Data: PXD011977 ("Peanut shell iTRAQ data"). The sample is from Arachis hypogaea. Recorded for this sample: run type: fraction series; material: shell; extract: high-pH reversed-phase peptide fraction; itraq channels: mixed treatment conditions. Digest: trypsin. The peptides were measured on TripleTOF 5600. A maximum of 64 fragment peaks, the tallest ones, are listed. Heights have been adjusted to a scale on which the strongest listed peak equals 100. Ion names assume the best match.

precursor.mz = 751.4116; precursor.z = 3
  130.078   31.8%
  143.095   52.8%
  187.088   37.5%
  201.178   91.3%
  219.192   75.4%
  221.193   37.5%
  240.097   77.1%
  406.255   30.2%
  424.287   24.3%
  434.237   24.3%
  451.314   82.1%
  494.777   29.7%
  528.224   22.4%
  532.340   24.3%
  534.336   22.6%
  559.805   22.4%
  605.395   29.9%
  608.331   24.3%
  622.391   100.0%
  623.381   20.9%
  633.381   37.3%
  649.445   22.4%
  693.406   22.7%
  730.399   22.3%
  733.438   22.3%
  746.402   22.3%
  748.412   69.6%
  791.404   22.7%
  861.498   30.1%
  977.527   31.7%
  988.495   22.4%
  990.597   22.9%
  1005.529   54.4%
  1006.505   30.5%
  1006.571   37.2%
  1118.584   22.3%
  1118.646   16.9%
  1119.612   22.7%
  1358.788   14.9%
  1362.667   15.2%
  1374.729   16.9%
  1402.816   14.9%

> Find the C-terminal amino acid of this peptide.
Lysine, K.

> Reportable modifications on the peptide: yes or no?
Yep: an iTRAQ 8-plex tag on the N-terminus and an iTRAQ 8-plex tag on K14.

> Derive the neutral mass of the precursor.
(m/z − 1.00728) × 3 = 2251.213 Da.

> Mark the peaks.
b1 at 406.255, y1 at 451.314, a3 at 605.395, y3 at 622.391, b3 at 633.381, b4-H2O at 730.399, b4 at 748.412, b6-NH3 at 988.495, b6 at 1005.529, y6 at 1006.571, b7 at 1118.584, b9 at 1374.729

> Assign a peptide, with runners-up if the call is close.
(itraq8)-TQVDEQLQQQQGNK(itraq8)
Reliability: 0.99